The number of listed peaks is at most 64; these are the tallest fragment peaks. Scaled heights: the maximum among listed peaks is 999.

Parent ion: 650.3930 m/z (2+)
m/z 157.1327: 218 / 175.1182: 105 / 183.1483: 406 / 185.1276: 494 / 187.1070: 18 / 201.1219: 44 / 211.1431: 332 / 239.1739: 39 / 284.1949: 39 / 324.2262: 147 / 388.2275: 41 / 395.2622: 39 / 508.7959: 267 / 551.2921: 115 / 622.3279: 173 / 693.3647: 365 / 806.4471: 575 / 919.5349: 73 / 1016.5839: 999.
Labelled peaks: 157.1327 -> a2, 175.1182 -> y1, 183.1483 -> internal PI-CO, 185.1276 -> b2, 211.1431 -> internal PI, 284.1949 -> b3, 324.2262 -> internal PIL, 388.2275 -> y4, 395.2622 -> internal PILA, 508.7959 -> y10++, 551.2921 -> y5, 622.3279 -> y6, 693.3647 -> y7, 806.4471 -> y8, 919.5349 -> y9, 1016.5839 -> y10
First choice: ALVPILAAYGVGR
P(correct): 99%
Modified residues: none
Precursor error: +0.3 ppm
Share of listed intensity explained: 98%
Backbone bonds with an ion: 9 of 12
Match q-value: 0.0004
Residues the ladder does not order: A1-L2, G10-G12

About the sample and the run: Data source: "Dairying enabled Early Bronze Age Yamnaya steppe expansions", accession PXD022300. Ancient dental calculus from individuals of the western Eurasian steppe, from the Eneolithic to the Late Bronze Age, was analysed by shotgun palaeoproteomics. The aim was to detect dietary milk proteins and their animal source, and to test whether dairying began at the start of the Early Bronze Age. Each run is one individual's calculus extract. Recorded for this sample: organism: Homo sapiens; material: dental calculus (ancient). Digest: trypsin. Instrument for these spectra: Q Exactive HF.